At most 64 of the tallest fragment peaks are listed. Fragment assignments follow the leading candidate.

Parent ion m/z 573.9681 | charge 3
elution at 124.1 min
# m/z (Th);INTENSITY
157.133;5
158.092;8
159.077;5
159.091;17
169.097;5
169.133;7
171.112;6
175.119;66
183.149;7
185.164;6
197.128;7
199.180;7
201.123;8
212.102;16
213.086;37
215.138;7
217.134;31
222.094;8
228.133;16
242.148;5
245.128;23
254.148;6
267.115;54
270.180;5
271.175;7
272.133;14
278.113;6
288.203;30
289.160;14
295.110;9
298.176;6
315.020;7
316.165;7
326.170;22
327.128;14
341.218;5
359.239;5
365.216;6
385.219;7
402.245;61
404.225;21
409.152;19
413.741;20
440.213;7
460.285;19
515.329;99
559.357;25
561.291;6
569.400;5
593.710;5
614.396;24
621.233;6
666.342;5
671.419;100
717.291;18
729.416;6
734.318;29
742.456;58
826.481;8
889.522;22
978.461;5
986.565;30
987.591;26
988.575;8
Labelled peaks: {"158.092": "y1-NH3", "175.119": "y1", "212.102": "internal NP", "213.086": "internal PD", "217.134": "internal PF-CO", "228.133": "internal LN", "245.128": "internal PF", "267.115": "a2", "270.180": "internal GVI", "272.133": "y2-NH3", "278.113": "internal YN", "289.160": "y2", "295.110": "b2", "316.165": "internal PFA", "326.170": "internal PDL", "327.128": "internal NPD", "341.218": "internal ILN", "385.219": "y3-NH3", "402.245": "y3", "409.152": "b3", "440.213": "internal NPDL", "515.329": "y4", "614.396": "y5", "621.233": "b5", "671.419": "y6", "717.291": "b6-NH3", "734.318": "b6", "742.456": "y7", "889.522": "y8", "986.565": "y9"}
Possible identities:
1. MYNPDLPFAGVILNR, secure, 99%
Mods: none
Formula: C79H122N20O21S
Precursor error: +0.6 ppm
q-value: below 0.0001
Protein match: Hydrogenobyrinate a,c-diamide synthase (cobB, Q5LPH6)
Location: 141-155

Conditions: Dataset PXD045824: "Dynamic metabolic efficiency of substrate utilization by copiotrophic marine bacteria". The study covers Alteromonas macleodii and Ruegeria pomeroyi DSS-3. Recorded for this sample: strain: DSS-3; material: cells; medium: acetate. Peptides were generated by digestion with trypsin. Instrument: Orbitrap Fusion.